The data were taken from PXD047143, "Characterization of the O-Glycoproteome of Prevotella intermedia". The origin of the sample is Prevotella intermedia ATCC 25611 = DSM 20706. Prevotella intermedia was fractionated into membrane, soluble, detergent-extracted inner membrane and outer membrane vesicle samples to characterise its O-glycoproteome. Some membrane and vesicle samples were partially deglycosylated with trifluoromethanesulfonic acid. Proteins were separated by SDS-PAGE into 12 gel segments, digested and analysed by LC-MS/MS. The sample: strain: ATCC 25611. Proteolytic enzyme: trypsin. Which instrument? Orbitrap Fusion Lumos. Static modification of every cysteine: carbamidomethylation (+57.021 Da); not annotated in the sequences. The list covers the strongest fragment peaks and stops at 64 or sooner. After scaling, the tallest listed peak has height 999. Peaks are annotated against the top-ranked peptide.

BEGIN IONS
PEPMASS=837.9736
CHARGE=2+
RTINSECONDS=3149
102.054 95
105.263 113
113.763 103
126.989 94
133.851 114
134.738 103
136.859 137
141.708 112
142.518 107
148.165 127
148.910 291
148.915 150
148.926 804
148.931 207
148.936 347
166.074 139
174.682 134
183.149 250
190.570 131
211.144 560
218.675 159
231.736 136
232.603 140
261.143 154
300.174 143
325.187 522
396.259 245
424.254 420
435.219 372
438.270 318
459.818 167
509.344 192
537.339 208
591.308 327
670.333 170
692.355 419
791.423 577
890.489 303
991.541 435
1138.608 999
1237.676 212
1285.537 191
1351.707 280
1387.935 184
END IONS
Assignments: a2 183.149 | b2 211.144 | PLN internal 325.187 | PLNV internal 424.254 | y5 435.219 | b4 438.270 | a5 509.344 | b5 537.339 | y7 591.308 | y8 692.355 | y9 791.423 | y10 890.489 | y11 991.541 | y12 1138.608 | y13 1237.676 | y14 1351.707
Match: IPLNVFTVVTGVSGSGK - 0.99
Mods: none | Calculated monoisotopic mass: 1673.9352 Da | Precursor mass error: -1.5 ppm | Matched intensity: 56% | Bonds covered: 10 of 16 | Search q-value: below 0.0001 | Neutral mass: 1673.933 Da | Order not shown by the fragments: I1-P2, G11-V12, S13-K17